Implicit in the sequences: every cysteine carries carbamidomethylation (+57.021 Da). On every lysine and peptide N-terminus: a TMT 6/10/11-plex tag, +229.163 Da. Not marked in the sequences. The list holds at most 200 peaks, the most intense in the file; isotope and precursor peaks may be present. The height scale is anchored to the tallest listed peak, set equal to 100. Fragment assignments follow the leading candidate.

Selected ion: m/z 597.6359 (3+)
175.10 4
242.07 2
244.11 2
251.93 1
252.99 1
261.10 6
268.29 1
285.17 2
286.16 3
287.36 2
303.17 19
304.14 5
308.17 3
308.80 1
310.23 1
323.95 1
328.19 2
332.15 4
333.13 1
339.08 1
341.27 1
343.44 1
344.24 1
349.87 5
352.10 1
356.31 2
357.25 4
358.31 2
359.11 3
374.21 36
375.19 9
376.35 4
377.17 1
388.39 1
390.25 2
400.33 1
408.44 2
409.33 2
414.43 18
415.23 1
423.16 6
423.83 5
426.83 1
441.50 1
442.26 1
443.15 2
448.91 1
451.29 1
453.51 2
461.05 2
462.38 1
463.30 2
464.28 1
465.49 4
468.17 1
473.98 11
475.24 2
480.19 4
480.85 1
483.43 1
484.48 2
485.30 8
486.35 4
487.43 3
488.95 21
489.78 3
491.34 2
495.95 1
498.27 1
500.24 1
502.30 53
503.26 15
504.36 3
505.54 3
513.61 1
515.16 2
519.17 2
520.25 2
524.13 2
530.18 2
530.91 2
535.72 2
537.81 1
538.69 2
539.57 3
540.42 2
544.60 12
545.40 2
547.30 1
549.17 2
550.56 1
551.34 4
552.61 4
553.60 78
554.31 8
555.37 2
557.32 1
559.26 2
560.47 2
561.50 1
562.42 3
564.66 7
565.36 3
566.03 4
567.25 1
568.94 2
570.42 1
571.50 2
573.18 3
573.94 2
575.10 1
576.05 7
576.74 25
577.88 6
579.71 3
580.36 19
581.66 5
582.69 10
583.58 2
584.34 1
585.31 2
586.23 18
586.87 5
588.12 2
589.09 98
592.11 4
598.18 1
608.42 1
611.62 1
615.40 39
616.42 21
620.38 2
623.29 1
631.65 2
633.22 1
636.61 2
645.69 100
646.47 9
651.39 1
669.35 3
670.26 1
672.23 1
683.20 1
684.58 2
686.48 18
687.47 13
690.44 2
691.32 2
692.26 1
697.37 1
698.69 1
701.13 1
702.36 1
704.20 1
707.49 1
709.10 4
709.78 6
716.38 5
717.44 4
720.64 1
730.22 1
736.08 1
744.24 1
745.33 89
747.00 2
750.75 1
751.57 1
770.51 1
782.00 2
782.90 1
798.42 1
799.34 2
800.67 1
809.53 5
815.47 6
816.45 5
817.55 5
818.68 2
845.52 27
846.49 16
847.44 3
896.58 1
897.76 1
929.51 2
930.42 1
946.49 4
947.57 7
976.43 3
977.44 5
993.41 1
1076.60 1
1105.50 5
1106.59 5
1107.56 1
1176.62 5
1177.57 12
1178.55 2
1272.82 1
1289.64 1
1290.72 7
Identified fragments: 175.10 (y1), 286.16 (y2-NH3), 303.17 (y2), 357.25 (y3-NH3), 374.21 (y3), 375.19 (y3 isotope), 473.98 (y8++), 485.30 (y4-NH3), 488.95 (b6++), 502.30 (y4), 503.26 (y4 isotope), 553.60 (b7++), 589.09 (y10++ or b8++), 615.40 (y5 or b3), 645.69 (b9++), 686.48 (y6), 716.38 (b4), 745.33 (b11++), 815.47 (y7), 845.52 (b5), 846.49 (b5 isotope), 946.49 (y8), 976.43 (b6), 1105.50 (b7)
Best candidate: EQQTEMEAIQAQR 0.99
Calculated monoisotopic mass: 1789.8832 Da
Mass error: +1.5 ppm
Matched intensity: 56%
Cleavages seen: 8 of 12
Protein: Centrosome-associated protein CEP250 (CEP250, Q9BV73)
Protein positions: 893-905
Measured neutral mass: 1789.886 Da
Residues whose order the peaks leave open: E1-T4, A8-I9

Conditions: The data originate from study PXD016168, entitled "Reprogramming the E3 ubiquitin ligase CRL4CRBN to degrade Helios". The sample originates from Homo sapiens. Sample conditions: run type: fraction series; strain: Jurkat; material: cells; health: T-cell acute lymphoblastic leukemia cell line; time: 4 hours; tmt channels: vehicle (DMSO) x3, ALV1 1 µM, ALV2 1 µM; fraction: 23. Digestion: trypsin. MS/MS on Orbitrap Fusion Lumos, fragmentation by CID. Expect fragment mass errors of up to 0.5 m/z.